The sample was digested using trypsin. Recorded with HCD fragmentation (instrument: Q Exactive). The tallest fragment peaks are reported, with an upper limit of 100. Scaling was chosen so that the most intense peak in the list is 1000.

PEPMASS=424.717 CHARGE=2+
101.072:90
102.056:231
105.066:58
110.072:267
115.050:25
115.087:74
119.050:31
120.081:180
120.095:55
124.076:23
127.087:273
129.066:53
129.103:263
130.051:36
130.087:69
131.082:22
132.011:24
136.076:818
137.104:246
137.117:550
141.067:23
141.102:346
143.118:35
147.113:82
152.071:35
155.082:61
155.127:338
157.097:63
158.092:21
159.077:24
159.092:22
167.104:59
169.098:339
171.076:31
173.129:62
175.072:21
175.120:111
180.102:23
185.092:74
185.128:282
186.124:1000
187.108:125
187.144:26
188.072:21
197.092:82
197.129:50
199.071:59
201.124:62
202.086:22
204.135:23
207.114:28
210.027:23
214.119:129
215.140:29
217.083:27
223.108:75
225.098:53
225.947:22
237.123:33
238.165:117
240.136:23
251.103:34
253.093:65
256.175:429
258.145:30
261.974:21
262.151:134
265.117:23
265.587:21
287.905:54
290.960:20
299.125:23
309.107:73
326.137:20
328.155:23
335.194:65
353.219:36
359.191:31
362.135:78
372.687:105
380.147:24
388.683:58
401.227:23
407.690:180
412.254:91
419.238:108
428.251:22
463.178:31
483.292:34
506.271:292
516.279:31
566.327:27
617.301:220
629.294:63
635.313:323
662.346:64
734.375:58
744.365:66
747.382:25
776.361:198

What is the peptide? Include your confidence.
NVESYTK[Label:13C(6)15N(2)]
Confidence in the match: 99%

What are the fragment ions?
155.13 → y1
256.18 → y2
419.24 → y3
506.27 → y4
635.31 → y5
734.38 → y6
214.12 → b2
137.12 → y1-H2O
238.17 → y2-H2O
401.23 → y3-H2O
617.30 → y5-H2O
197.09 → b2-NH3
326.14 → b3-NH3
186.12 → a2
362.14 → ESY-H2O internal
380.15 → ESY internal
102.06 → imm. E
136.08 → imm. Y